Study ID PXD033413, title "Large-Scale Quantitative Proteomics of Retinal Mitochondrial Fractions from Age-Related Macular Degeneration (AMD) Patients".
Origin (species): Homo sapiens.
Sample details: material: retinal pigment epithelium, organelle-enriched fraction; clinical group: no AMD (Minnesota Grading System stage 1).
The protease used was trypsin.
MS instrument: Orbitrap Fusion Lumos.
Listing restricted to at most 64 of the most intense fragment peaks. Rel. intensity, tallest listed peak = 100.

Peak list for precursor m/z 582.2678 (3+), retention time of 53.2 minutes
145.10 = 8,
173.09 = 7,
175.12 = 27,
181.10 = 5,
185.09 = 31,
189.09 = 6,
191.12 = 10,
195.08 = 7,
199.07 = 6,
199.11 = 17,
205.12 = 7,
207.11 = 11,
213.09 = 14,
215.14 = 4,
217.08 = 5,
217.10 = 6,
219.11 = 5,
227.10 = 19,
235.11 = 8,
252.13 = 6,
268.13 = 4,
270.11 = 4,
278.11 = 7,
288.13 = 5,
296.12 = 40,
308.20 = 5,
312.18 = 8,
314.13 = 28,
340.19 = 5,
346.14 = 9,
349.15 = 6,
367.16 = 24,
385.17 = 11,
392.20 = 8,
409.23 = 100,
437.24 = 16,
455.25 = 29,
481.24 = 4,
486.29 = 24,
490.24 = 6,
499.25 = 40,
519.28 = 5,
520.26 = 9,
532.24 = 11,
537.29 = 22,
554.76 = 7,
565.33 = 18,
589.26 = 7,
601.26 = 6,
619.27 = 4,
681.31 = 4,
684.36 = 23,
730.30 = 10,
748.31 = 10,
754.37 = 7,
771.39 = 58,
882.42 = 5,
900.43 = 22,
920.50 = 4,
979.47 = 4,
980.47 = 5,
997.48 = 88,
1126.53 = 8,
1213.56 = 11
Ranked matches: {"DPTAFSEPESFQPHR": 0.95}
Modified residues: none | Share of listed intensity explained: 82% | Cleavages seen: 13 of 14 | From protein: Sterol 26-hydroxylase, mitochondrial (CYP27A1, Q02318) | Protein positions: 434-448 | Protein's organism: Homo sapiens | Measured neutral mass: 1743.782 Da | Stretches of unproven order: D1-P2
Peak annotations:
145.10 → int TA-CO
173.09 → int TA
175.12 → y1
181.10 → int PT-H2O
185.09 → a2
191.12 → int AF-CO
195.08 → b2-H2O
199.11 → int PT
205.12 → y3(2+)
207.11 → int FS-CO
213.09 → b2
217.10 → int FS-H2O
219.11 → int AF
227.10 → int EP
235.11 → int FS
296.12 → b3-H2O
312.18 → y2
314.13 → b3
367.16 → b4-H2O
385.17 → b4
392.20 → y3-NH3
409.23 → y3
490.24 → y8-H2O(2+)
499.25 → y8(2+)
519.28 → y4-H2O
520.26 → y4-NH3
532.24 → b5
537.29 → y4
554.76 → y9-H2O(2+)
589.26 → int PESFQ
601.26 → b6-H2O
619.27 → b6
684.36 → y5
730.30 → b7-H2O
748.31 → b7
754.37 → y6-NH3
771.39 → y6
882.42 → y7-H2O
900.43 → y7
979.47 → y8-H2O
980.47 → y8-H2O iso1
997.48 → y8
1126.53 → y9
1213.56 → y10